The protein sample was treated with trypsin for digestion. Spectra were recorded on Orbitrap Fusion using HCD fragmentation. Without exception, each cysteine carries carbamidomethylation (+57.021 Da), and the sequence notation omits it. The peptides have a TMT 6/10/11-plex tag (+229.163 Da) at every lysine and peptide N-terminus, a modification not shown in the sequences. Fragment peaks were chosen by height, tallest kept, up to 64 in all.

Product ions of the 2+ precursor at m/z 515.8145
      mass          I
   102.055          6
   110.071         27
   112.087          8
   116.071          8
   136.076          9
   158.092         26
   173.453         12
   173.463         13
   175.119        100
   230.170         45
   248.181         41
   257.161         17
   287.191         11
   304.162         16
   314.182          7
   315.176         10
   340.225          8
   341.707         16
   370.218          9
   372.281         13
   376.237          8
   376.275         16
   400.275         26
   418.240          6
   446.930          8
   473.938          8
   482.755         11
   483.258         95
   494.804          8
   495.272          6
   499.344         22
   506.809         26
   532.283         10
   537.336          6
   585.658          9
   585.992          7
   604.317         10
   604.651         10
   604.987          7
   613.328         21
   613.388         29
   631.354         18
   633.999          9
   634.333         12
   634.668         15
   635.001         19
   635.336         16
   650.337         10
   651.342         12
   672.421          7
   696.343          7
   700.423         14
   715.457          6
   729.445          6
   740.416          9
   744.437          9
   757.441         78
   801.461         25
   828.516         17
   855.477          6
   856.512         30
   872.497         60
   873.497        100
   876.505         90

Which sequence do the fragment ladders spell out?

The precursor ion at m/z 515.8145 carries charge 2+, so its neutral mass is 1029.614 Da.

Start at 19.018 (water plus a proton) and follow the y series from the C-terminus:
y1 175.119: +156.101 = R
y(n) 418.240: +243.121 = a gap that could be R + S
y(n) 532.283: +114.043 = N
y(n) 631.354: +99.071 = V
y(n) 744.437: +113.083 = L/I
Delta mass, final y ion to intact peptide (MH+): 286.18 = G with the terminal +229.16

For the b series, read from the N-terminus and start from a proton (1.007):
b1 287.191: +286.184 = G with the terminal +229.16
b2 400.275: +113.084 = L/I
b3 499.344: +99.069 = V
b4 613.388: +114.044 = N
b5 700.423: +87.035 = S
b6 757.441: +57.018 = G
b7 856.512: +99.071 = V
From the final b ion to the whole peptide (MH+ minus water): 156.10 = R

The match is the peptide GIVNSGVR. Its calculated mass is 1029.613 Da. The ladders do not distinguish L from I.

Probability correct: 0.99
Peak identities: 175.12 = y1 +R | 418.24 = y4 +SGV | 532.28 = y5 +N | 631.35 = y6 +V | 744.44 = y7 +I | 287.19 = b1 +G | 400.28 = b2 +I | 499.34 = b3 +V | 613.39 = b4 +N | 700.42 = b5 +S | 757.44 = b6 +G | 856.51 = b7 +V | 158.09 = y1-NH3 | 257.16 = y2-NH3 | 314.18 = y3-NH3 | 740.42 = b6-NH3 | 372.28 = a2 | 672.42 = a5 | 729.45 = a6 | 828.52 = a7 | 506.81 = parent-H2O++ | 112.09 = Imm-R-NH3 | 230.17 = whole tag